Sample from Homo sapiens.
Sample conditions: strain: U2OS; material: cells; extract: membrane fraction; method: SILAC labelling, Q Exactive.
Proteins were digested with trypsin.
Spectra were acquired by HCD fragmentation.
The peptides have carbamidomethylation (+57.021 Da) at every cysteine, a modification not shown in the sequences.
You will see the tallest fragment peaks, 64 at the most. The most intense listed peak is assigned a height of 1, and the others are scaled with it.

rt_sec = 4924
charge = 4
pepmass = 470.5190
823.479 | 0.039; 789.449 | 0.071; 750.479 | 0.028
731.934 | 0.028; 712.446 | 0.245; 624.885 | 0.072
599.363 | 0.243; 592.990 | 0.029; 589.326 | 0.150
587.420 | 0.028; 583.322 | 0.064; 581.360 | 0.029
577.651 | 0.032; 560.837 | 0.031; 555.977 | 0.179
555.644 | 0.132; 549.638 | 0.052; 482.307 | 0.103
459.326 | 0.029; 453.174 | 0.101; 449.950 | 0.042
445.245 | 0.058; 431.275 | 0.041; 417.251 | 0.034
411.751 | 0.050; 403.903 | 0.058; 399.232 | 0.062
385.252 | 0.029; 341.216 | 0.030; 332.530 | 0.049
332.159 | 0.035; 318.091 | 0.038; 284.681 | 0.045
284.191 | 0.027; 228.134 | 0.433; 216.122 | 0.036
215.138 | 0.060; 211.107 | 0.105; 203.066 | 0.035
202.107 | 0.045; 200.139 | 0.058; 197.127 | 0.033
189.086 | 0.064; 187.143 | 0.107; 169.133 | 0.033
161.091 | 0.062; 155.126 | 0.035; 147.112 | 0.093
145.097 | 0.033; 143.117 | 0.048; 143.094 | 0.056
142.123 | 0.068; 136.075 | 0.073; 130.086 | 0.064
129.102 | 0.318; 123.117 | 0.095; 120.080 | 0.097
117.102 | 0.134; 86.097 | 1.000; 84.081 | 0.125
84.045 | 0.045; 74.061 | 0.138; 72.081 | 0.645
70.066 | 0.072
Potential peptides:
  LTSDDVKEQIYKLAKK (confidence 99%)
Chemical formula: C84H143N21O27
Monoisotopic mass: 1878.0462 Da
Matched intensity: 58%
Cleavages seen: 11 of 15
Measured neutral mass: 1878.047 Da
Residues the ladder does not order: E8-I10, L13-K15
Marked peaks:
- y1, 147.112
- y1²⁺, 74.061
- y4, 459.326
- y5, 587.420
- y6, 750.479
- y9²⁺, 560.837
- y10²⁺, 624.885
- y11³⁺, 449.950
- y12²⁺, 731.934
- y13²⁺, 789.449
- y14³⁺, 555.644
- y15³⁺, 589.326
- b2, 215.138
- y1-H2O, 129.102
- y1-NH3, 130.086
- b2-H2O, 197.127
- a2, 187.143
- internal-TS-CO, 161.091
- internal-TS, 189.086
- internal-AK, 200.139
- internal-SD, 203.066
- internal-SDD, 318.091
- V immonium, 72.081
- E-H2O immonium, 84.045
- K-NH3 immonium, 84.081
- L/I immonium, 86.097
- Y immonium, 136.075
- y14³⁺ M+1, 555.977